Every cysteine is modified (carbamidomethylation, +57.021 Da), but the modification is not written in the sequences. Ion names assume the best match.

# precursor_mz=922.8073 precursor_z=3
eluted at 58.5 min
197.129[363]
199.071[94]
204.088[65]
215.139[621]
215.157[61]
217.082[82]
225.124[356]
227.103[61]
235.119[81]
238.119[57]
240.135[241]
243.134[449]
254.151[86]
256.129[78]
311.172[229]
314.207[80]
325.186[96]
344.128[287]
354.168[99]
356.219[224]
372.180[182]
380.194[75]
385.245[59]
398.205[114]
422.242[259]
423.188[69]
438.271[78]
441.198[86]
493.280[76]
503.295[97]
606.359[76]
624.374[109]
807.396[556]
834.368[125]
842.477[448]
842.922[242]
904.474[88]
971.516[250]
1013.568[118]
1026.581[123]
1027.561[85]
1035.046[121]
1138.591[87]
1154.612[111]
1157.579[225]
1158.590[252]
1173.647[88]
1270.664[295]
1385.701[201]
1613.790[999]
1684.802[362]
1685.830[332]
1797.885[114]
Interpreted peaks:
* 503.295 = y4
* 842.477 = y7 +PLE
* 971.516 = y8 +E
* 1157.579 = y10 +GE
* 1270.664 = y11 +L
* 1385.701 = y12 +D
* 1613.790 = y14 +PM
* 807.396 = y14^2
* 1684.802 = y15 +A
* 842.922 = y15^2
* 1797.885 = y16 +L
* 1035.046 = y19^2 +ASL
* 1154.612 = y22^2 +PAA
* 243.134 = b2 +EL
* 372.180 = b3 +E
* 225.124 = b2-18
* 354.168 = b3-18
* 441.198 = b4-18
* 215.139 = a2
* 199.071 = ES-18 internal
* 217.082 = ES internal
* 227.103 = EP internal
* 238.119 = SPA-18 internal
* 240.135 = PAA internal
* 256.129 = SPA internal
* 311.172 = PAAA internal
* 314.207 = SLL internal
* 344.128 = PMD internal
* 385.245 = ASLL internal
* 398.205 = PAAAS internal
* 1158.590 = y10 iso1
Ranking:
#1 ELESPAAASLLAPMDLGEEPLEKAER: 99%
PTMs: none; Chemical formula: C119H196N30O43S; Calculated monoisotopic mass: 2765.3793 Da; Share of listed intensity explained: 73%; Bonds covered: 13 of 25; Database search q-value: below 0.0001; Neutral mass: 2765.400 Da

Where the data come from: The biological source of the sample is Mus musculus. The study asks how glucose availability shapes the cargo of extracellular vesicles released by gastric cancer cells. GAN-KP mouse gastric cancer cells were cultured in normal glucose, high glucose or long-term high glucose (a model of chronic diabetes), and EVs from the conditioned media were profiled by proteomics and transcriptomics. Sample details: strain: GAN-KP gastric cancer cells; material: extracellular vesicles from conditioned medium. The proteins had been digested by trypsin. Instrument used: Q Exactive.